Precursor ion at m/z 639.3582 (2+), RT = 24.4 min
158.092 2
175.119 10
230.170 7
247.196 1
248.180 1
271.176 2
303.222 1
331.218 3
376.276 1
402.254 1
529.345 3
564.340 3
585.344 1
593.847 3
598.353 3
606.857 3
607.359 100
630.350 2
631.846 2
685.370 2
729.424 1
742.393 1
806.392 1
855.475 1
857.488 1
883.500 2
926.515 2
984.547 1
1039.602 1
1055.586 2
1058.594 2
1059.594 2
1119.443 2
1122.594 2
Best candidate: (+229.16)-TAM(+15.99)AEGLALR (confident)
Monoisotopic mass: 1276.7012 Da; Precursor mass error: +0.5 ppm; Explained intensity: 83%; Backbone bonds with an ion: 6 of 9; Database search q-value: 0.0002; Protein match: ATP-dependent Clp protease ATP-binding subunit ClpA (clpA, A0A6P1ZJ79); Location: 222-231; Organism: Oceanidesulfovibrio marinus; Neutral mass: 1276.702 Da
Marked peaks: y1 at 175.119; y5 at 529.345; y7 at 729.424; b1 at 331.218; b2 at 402.254; b6 at 806.392; y1-NH3 at 158.092; y2-NH3 at 271.176; y9-CH4SO at 883.500; b5-CH4SO at 685.370; b6-CH4SO at 742.393; b7-CH4SO at 855.475; b8-CH4SO at 926.515; b9-CH4SO at 1039.602; a1 at 303.222; parent-CH4SO 2+ at 607.359; parent-H2O 2+ at 630.350; tag ion at 230.170

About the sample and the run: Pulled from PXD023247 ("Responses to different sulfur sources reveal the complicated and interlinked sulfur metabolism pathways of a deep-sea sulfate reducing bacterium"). The sample analysed here came from Oceanidesulfovibrio marinus. Conditions of this sample: run type: fraction series; strain: CS1; material: cells. The proteins underwent trypsin digestion. Recorded with HCD fragmentation (instrument: Q Exactive Plus).